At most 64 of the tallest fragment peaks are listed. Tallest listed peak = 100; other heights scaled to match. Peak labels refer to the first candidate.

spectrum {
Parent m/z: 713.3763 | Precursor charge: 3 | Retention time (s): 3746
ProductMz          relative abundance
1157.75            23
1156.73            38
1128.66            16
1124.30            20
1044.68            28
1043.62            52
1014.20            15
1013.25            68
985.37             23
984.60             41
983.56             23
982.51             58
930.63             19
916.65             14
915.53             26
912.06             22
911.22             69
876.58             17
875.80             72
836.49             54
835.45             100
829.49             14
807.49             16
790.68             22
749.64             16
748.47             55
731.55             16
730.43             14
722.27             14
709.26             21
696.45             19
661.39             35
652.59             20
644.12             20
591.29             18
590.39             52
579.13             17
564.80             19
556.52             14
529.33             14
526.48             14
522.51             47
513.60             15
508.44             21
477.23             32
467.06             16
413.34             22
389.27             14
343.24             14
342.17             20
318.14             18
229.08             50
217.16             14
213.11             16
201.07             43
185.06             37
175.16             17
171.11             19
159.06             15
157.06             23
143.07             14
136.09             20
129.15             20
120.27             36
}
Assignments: 120.27 is imm. F, 143.07 is a2, 171.11 is b2, 175.16 is y1, 318.14 is b3, 389.27 is b4, 477.23 is y4, 522.51 is b10^2+, 579.13 is b11^2+, 590.39 is y5, 591.29 is y5 M+1, 652.59 is b12^2+, 661.39 is y6, 730.43 is y7-H2O or b14-H2O^2+, 748.47 is y7, 749.64 is y7 M+1, 790.68 is y14^2+, 835.45 is y8, 836.49 is y8 M+1, 875.80 is y16^2+, 911.22 is y17^2+, 915.53 is b9, 916.65 is b9 M+1, 982.51 is y9, 983.56 is y9 M+1, 984.60 is y18^2+, 1013.25 is y19^2+, 1043.62 is b10, 1044.68 is b10 M+1, 1156.73 is b11, 1157.75 is b11 M+1
Rank 1: LGFAGLRAEQLFSSALC[+57.0215]AAR (prob. 99%)
Calculated monoisotopic mass: 2137.1102 Da
Mass error: -1.5 ppm
Bonds covered: 14 of 19
Source protein: Chronophin (Pdxp, P60487)
Residues: 75-94
Neutral mass: 2137.107 Da
Residues whose order the peaks leave open: G5-L6, R7-E9, C17-A19

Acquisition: The material is from Mus musculus. The proteins had been digested by trypsin. The fragmentation method was HCD, and the measurements were made on Orbitrap Fusion ETD. Fragment m/z values are accurate only to about 0.5.